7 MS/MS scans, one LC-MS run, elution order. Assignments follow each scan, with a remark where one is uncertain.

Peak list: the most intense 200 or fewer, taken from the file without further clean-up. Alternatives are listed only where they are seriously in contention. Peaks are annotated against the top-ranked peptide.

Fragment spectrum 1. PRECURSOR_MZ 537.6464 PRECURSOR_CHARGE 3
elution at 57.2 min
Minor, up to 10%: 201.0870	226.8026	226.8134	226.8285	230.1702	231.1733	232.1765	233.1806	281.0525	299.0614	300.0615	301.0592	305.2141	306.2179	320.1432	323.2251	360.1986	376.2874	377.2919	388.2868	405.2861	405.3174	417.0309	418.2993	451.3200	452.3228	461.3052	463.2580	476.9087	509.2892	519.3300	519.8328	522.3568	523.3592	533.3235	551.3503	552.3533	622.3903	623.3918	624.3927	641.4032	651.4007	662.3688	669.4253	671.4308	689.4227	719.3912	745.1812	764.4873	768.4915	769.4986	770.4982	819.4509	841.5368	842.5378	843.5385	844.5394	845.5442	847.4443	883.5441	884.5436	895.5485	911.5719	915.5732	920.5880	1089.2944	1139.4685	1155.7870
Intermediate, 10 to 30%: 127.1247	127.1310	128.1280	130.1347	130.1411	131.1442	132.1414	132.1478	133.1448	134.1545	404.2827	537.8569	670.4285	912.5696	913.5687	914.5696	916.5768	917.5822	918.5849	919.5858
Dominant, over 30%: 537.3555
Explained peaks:
y3	651.4007
y4	764.4873
b1	418.2993
b2	533.3235
b3	662.3688
b4	719.3912
b5	847.4443
y2-H2O	201.0870
a5	819.4509
intact tag	305.2141
reporter	127.1247
reporter	127.1310
reporter	128.1280
reporter	130.1347
reporter	130.1411
reporter	131.1442
reporter	132.1414
reporter	132.1478
reporter	133.1448
reporter	134.1545
intact tag 13C	306.2179
Rank 1: [TMTpro]-LDEGQLK[TMTpro]EA
Chance of being right: 0.90
Other possibilities: none in contention

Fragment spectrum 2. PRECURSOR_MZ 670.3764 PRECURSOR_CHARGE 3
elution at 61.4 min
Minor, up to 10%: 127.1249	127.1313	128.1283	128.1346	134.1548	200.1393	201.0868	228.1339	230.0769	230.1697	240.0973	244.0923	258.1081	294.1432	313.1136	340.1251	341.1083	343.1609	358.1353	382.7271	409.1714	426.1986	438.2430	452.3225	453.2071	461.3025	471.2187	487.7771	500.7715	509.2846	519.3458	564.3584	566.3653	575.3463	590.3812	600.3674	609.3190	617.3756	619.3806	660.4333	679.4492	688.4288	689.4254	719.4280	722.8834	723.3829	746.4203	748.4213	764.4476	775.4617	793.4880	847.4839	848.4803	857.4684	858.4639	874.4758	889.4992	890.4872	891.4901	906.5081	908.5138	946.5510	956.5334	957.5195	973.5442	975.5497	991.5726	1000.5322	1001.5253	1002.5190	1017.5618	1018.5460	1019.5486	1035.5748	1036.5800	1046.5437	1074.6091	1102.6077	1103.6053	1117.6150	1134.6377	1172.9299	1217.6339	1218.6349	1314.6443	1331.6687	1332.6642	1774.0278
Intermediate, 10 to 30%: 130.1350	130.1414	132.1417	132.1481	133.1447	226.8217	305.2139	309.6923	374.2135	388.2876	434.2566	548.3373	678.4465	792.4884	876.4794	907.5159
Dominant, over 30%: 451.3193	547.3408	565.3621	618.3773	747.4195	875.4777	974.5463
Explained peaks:
y1	451.3193
y2	565.3621
y3	678.4465
y4	792.4884
y5	907.5159
y6	1035.5748
y7	1134.6377
b1	434.2566
b2	547.3408
b3	618.3773
b4	747.4195
b5	875.4777
b6	974.5463
b7	1102.6077
b8	1217.6339
b9	1331.6687
y2-NH3	548.3373
y3-H2O	660.4333
y4-NH3	775.4617
y5-H2O	889.4992
y5-NH3	890.4872
y6-H2O	1017.5618
y6-NH3	1018.5460
y6-H2O++	509.2846
y7-NH3	1117.6150
y10-H2O++	722.8834
b3-H2O	600.3674
b5-H2O	857.4684
b6-H2O	956.5334
b6-NH3	957.5195
b9-NH3	1314.6443
a2	519.3458
a3	590.3812
a4	719.4280
a5	847.4839
a6	946.5510
a7	1074.6091
internal QV-CO	200.1393
internal AE	201.0868
internal QV	228.1339
internal DN	230.0769
internal EQ-H2O	240.0973
internal QD	244.0923
internal EQ	258.1081
internal VQD	343.1609
internal QDN	358.1353
internal QVQD	471.2187
intact tag	305.2139
reporter	127.1249
reporter	127.1313
reporter	128.1283
reporter	128.1346
reporter	130.1350
reporter	130.1414
reporter	132.1417
reporter	132.1481
reporter	133.1447
reporter	134.1548
y1 13C	452.3225
y2 13C	566.3653
b3 13C	619.3806
y3 13C	679.4492
y10-H2O++ 13C	723.3829
b4 13C	748.4213
y4 13C	793.4880
a5 13C	848.4803
b5-H2O 13C	858.4639
b5 13C	876.4794
y5-NH3 13C	891.4901
y5 13C	908.5138
b6 13C	975.5497
y6-NH3 13C	1019.5486
y6 13C	1036.5800
b7 13C	1103.6053
b8 13C	1218.6349
b9 13C	1332.6642
Rank 1: [TMTpro]-ELAEQVQDNINK[TMTpro]
Chance of being right: 0.99
Other possibilities: none in contention

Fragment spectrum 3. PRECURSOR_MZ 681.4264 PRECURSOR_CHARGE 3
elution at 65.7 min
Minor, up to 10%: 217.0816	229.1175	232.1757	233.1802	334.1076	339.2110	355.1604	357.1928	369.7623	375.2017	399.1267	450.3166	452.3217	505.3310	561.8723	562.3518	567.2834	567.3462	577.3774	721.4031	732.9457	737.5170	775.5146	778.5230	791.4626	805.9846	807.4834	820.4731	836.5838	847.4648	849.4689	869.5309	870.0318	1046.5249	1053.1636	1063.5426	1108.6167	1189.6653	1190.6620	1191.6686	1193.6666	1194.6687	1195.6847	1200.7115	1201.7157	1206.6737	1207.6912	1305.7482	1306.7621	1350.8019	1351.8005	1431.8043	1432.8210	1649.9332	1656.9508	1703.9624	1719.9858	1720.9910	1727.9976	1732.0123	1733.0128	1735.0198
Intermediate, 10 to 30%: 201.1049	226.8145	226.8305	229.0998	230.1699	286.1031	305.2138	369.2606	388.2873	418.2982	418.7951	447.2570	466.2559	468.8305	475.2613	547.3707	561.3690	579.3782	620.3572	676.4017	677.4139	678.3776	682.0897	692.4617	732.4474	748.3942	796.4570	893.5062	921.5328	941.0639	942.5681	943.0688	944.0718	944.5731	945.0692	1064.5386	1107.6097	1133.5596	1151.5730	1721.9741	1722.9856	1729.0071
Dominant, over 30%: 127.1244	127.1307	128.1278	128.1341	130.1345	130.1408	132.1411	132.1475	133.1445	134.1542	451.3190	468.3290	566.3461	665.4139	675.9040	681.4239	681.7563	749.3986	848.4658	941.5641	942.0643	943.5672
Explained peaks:
y1	451.3190
y2	579.3782
y3	692.4617
y4	807.4834
y5	921.5328
y6	1107.6097
y7	1206.6737
y8	1305.7482
b1	737.5170
b1++	369.2606
b2	836.5838
b2++	418.7951
b3++	468.3290
b4++	561.3690
b6	1350.8019
b6++	675.9040
b7++	732.4474
y2-NH3	562.3518
precursor+++	681.4239
intact tag	305.2138
reporter	127.1244
reporter	127.1307
reporter	128.1278
reporter	128.1341
reporter	130.1345
reporter	130.1408
reporter	132.1411
reporter	132.1475
reporter	133.1445
reporter	134.1542
b1++ 13C	369.7623
y1 13C	452.3217
b3++ 13C	468.8305
b4++ 13C	561.8723
b6++ 13C	676.4017
precursor+++ 13C	681.7563
precursor+++ 13C2	682.0897
b7++ 13C	732.9457
y6 13C	1108.6167
y8 13C	1306.7621
b6 13C	1351.8005
Rank 1: [TMTpro]-K[TMTpro]VVWNDLQK[TMTpro]
Chance of being right: 0.99
Other possibilities: none in contention
Likely also present: [TMTpro]-LSDEVTDSPMVDK[TMTpro] (3+), giving b2 505.3310, y2 566.3461, b3 620.3572, y3 665.4139, b4 749.3986, y4 796.4570, b5 848.4658, y5 893.5062, b7 1064.5386, b8 1151.5730

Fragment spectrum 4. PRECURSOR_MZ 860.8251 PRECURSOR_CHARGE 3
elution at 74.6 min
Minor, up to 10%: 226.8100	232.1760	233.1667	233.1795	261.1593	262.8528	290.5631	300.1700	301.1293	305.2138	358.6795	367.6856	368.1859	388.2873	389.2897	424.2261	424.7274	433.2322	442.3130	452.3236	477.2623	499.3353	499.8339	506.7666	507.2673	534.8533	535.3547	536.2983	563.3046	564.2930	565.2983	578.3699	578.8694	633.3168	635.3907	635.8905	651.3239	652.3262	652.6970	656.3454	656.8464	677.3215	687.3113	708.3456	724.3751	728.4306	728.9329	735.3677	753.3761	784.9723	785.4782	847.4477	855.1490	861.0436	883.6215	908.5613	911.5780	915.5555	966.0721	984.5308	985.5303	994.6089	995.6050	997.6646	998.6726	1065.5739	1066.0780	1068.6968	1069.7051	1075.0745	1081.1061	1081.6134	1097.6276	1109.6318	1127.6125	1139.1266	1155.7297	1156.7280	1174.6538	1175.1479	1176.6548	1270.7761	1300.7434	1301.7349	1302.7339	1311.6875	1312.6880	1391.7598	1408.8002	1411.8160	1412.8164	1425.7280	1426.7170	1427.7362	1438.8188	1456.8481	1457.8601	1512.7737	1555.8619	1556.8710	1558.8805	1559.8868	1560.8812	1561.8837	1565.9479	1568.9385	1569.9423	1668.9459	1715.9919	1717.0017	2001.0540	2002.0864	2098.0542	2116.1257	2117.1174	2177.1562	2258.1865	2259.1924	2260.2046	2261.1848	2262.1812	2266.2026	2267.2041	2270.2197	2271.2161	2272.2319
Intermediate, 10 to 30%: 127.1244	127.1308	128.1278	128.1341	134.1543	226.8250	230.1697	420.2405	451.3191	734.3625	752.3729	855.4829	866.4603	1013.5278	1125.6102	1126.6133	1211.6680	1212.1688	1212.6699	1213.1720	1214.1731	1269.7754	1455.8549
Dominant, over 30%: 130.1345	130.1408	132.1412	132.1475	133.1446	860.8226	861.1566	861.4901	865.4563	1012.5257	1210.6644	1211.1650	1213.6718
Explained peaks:
y1	451.3191
y2	883.6215
y2++	442.3130
y3	997.6646
y3++	499.3353
y4	1068.6968
y4++	534.8533
y5	1155.7297
y5++	578.3699
y6	1269.7754
y6++	635.3907
y7	1455.8549
y7++	728.4306
y8	1568.9385
y8++	784.9723
y9	1715.9919
y14++	1081.1061
b1	420.2405
b2	477.2623
b3	564.2930
b4	651.3239
b5	752.3729
b6	865.4563
b7	1012.5257
b8	1125.6102
b9	1311.6875
b10	1425.7280
b11	1512.7737
b14++	1065.5739
y7-NH3	1438.8188
b4-H2O	633.3168
b5-H2O	734.3625
b6-H2O	847.4477
a3	536.2983
a5	724.3751
a7	984.5308
precursor-NH3+++	855.1490
precursor+++	860.8226
internal IF-CO	233.1667
internal IF	261.1593
internal LW	300.1700
internal WN	301.1293
intact tag	305.2138
reporter	127.1244
reporter	127.1308
reporter	128.1278
reporter	128.1341
reporter	130.1345
reporter	130.1408
reporter	132.1412
reporter	132.1475
reporter	133.1446
reporter	134.1543
y1 13C	452.3236
y3++ 13C	499.8339
y4++ 13C	535.3547
b3 13C	565.2983
y5++ 13C	578.8694
y6++ 13C	635.8905
b4 13C	652.3262
y7++ 13C	728.9329
b5-H2O 13C	735.3677
b5 13C	753.3761
y8++ 13C	785.4782
precursor-NH3+++ 13C	855.4829
precursor+++ 13C	861.1566
precursor+++ 13C2	861.4901
b6 13C	866.4603
a7 13C	985.5303
y3 13C	998.6726
b7 13C	1013.5278
b14++ 13C	1066.0780
y4 13C	1069.7051
y14++ 13C	1081.6134
b8 13C	1126.6133
b8 13C2	1127.6125
y5 13C	1156.7280
y6 13C	1270.7761
b9 13C	1312.6880
y7 13C	1456.8481
y7 13C2	1457.8601
y8 13C	1569.9423
y9 13C	1717.0017
Rank 1: [TMTpro]-DGSSTIFLWNSANK[TMTpro]K[TMTpro]
Chance of being right: 0.99
Other possibilities: none in contention

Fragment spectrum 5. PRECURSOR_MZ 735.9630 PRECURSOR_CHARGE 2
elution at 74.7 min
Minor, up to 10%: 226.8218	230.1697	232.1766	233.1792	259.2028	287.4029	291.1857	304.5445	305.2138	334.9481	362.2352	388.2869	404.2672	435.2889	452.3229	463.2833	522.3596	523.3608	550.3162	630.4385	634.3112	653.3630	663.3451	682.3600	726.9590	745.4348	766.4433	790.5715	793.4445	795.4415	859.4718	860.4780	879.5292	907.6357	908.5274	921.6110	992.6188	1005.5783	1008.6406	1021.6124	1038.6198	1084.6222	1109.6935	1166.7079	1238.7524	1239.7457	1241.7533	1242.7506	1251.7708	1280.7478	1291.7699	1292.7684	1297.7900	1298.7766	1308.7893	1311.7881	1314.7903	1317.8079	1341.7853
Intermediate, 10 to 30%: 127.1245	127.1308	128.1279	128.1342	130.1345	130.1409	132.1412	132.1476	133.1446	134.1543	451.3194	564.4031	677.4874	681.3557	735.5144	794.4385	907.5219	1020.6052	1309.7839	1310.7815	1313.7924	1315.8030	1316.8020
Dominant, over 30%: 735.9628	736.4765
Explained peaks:
y1	451.3194
y2	564.4031
y3	677.4874
y4	790.5715
y5	921.6110
y6	1008.6406
y7	1109.6935
b1	362.2352
b2	463.2833
b3	550.3162
b4	681.3557
b5	794.4385
b6	907.5219
b7	1020.6052
b4-H2O	663.3451
a2	435.2889
a4	653.3630
a5	766.4433
a6	879.5292
a7	992.6188
precursor-H2O++	726.9590
precursor++	735.9628
intact tag	305.2138
reporter	127.1245
reporter	127.1308
reporter	128.1279
reporter	128.1342
reporter	130.1345
reporter	130.1409
reporter	132.1412
reporter	132.1476
reporter	133.1446
reporter	134.1543
y1 13C	452.3229
b4 13C	682.3600
b5 13C	795.4415
b6 13C	908.5274
b7 13C	1021.6124
Rank 1: [TMTpro]-GTSMILLK[TMTpro]
Chance of being right: 0.99
Other possibilities: none in contention

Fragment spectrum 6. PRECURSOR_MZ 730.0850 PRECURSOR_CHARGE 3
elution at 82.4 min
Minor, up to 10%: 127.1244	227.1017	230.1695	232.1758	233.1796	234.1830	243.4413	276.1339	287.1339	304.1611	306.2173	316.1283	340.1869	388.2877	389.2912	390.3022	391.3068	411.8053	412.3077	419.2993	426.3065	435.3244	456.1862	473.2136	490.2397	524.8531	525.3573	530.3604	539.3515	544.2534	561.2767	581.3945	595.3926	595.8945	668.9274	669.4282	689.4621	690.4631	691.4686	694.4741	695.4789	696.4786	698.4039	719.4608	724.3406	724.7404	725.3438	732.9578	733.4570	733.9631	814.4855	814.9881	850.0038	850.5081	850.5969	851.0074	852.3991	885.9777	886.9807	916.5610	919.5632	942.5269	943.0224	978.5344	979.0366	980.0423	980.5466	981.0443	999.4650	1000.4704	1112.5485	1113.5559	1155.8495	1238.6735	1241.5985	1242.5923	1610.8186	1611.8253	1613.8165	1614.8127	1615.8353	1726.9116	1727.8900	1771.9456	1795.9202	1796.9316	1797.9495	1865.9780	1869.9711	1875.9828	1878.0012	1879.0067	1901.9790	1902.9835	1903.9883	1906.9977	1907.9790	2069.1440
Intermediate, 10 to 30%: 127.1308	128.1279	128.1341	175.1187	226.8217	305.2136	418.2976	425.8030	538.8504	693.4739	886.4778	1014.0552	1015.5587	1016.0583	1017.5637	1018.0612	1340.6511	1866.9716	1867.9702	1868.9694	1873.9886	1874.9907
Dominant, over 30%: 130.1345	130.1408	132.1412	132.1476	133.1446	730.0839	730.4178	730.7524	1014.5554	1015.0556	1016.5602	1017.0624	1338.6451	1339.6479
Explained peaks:
y1	175.1187
y2	304.1611
y3	490.2397
y4	561.2767
y5	724.3406
y6	852.3991
y7	999.4650
y8	1112.5485
y9	1241.5985
y10	1338.6451
y11++	885.9777
b1	418.2976
b2	850.5969
b2++	425.8030
b4++	538.8504
b5++	595.3926
b6++	668.9274
b7++	732.9578
b8++	814.4855
b9++	850.0038
y2-NH3	287.1339
y3-NH3	473.2136
y4-NH3	544.2534
a1	390.3022
precursor+++	730.0839
internal PEI	340.1869
intact tag	305.2136
reporter	127.1244
reporter	127.1308
reporter	128.1279
reporter	128.1341
reporter	130.1345
reporter	130.1408
reporter	132.1412
reporter	132.1476
reporter	133.1446
intact tag 13C	306.2173
a1 13C	391.3068
b1 13C	419.2993
b2++ 13C	426.3065
b4++ 13C	539.3515
b5++ 13C	595.8945
b6++ 13C	669.4282
y5 13C	725.3438
b7++ 13C	733.4570
b7++ 13C2	733.9631
b8++ 13C	814.9881
b9++ 13C	850.5081
b9++ 13C2	851.0074
y11++ 13C	886.4778
y11++ 13C2	886.9807
y7 13C	1000.4704
y8 13C	1113.5559
y9 13C	1242.5923
y10 13C	1339.6479
y10 13C2	1340.6511
Rank 1: [TMTpro]-LK[TMTpro]PEIFQYAWER
Chance of being right: 0.60
Other possibilities: [TMTpro]-LK[TMTpro]PELFQYAWER, 0.35
The sequence fits with Ile and with Leu.

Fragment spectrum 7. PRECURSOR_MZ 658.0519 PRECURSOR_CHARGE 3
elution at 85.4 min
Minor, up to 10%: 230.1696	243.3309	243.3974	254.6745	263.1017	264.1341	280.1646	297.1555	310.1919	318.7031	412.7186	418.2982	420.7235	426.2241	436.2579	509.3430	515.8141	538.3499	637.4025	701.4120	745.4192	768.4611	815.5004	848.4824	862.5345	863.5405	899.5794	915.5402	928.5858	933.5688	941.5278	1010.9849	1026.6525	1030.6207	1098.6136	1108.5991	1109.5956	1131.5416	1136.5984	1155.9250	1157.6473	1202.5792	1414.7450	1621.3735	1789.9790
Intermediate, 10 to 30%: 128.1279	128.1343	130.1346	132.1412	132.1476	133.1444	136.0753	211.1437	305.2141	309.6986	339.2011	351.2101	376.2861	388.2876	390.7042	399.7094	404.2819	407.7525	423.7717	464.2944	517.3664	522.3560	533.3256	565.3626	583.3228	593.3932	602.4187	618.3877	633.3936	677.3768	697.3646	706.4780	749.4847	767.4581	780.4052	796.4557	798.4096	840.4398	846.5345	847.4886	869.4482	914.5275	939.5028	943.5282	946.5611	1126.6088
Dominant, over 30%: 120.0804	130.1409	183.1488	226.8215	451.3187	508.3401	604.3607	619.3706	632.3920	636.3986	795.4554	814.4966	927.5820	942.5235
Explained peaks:
y1	451.3187
y2	508.3401
y2++	254.6745
y3	636.3986
y3++	318.7031
y4	749.4847
y5	846.5345
y5++	423.7717
y6	933.5688
y7	1030.6207
y7++	515.8141
b1	404.2819
b2	517.3664
b3	632.3920
b4	795.4554
b5	942.5235
b7	1126.6088
y3-H2O	618.3877
y3-NH3	619.3706
y3-NH3++	310.1919
b7-H2O	1108.5991
a1	376.2861
a4	767.4581
a5	914.5275
a7	1098.6136
internal PI-CO	183.1488
internal PI	211.1437
internal PIQ	339.2011
imm(F)	120.0804
imm(Y)	136.0753
intact tag	305.2141
reporter	128.1279
reporter	128.1343
reporter	130.1346
reporter	130.1409
reporter	132.1412
reporter	132.1476
reporter	133.1444
y2 13C	509.3430
b3 13C	633.3936
y3 13C	637.4025
a4 13C	768.4611
b4 13C	796.4557
b5 13C	943.5282
b7-H2O 13C	1109.5956
Rank 1: [TMTpro]-VLDYFPSPIQGK[TMTpro]
Chance of being right: 0.99
Other possibilities: none in contention

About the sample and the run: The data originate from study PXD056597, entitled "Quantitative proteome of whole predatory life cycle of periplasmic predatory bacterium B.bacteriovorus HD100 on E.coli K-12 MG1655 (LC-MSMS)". Sampled organism(s): Bdellovibrio bacteriovorus HD100. Experimental condition: strain: HD100 and K-12 MG1655; material: cell pellet; genotype: wild type; medium: Ca/HEPES buffer. The proteins underwent trypsin digestion. These spectra were measured on Orbitrap Fusion Lumos.